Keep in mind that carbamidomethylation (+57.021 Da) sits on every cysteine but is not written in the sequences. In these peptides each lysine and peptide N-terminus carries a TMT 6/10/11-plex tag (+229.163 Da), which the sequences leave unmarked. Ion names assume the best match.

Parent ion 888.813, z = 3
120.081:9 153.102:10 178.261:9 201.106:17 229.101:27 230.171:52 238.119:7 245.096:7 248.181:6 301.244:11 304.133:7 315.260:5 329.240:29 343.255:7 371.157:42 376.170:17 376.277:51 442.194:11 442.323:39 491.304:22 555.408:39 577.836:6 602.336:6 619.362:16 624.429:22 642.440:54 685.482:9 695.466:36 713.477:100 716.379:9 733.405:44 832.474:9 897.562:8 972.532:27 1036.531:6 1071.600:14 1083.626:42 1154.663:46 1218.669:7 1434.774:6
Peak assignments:
120.081,F immonium
201.106,PM-CO internal
229.101,PM internal
230.171,intact tag
301.244,a1
304.133,VM(+15.99)G internal
329.240,b1
371.157,PSAD internal
376.170,PMF internal
376.277,y1
442.194,PSADA internal
442.323,b2
491.304,y2
555.408,b3
602.336,y3-NH3
619.362,y3
624.429,b4-H2O
642.440,b4
685.482,a5
695.466,b5-H2O
713.477,b5
716.379,y4-NH3
733.405,y4
832.474,y5
897.562,b7
972.532,y7-CH4SO
1036.531,y7
1071.600,y8-CH4SO
1083.626,b9
1154.663,b10
1218.669,y9-CH4SO
Hits:
1) VIISAPSADAPMFVM(+15.99)GVNQDK: strong, 95%
Matched intensity: 93%; Bonds covered: 14 of 20; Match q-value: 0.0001

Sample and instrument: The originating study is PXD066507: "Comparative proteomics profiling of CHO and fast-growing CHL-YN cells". Material from Cricetulus griseus was analysed. Experimental condition: tmt channels: CHO-K1-IgG cells, CHL-YN-IgG cells, lung tissue (triplicates); fraction: 24. The protease used was trypsin. How were the spectra acquired? On Orbitrap Fusion Lumos, using HCD.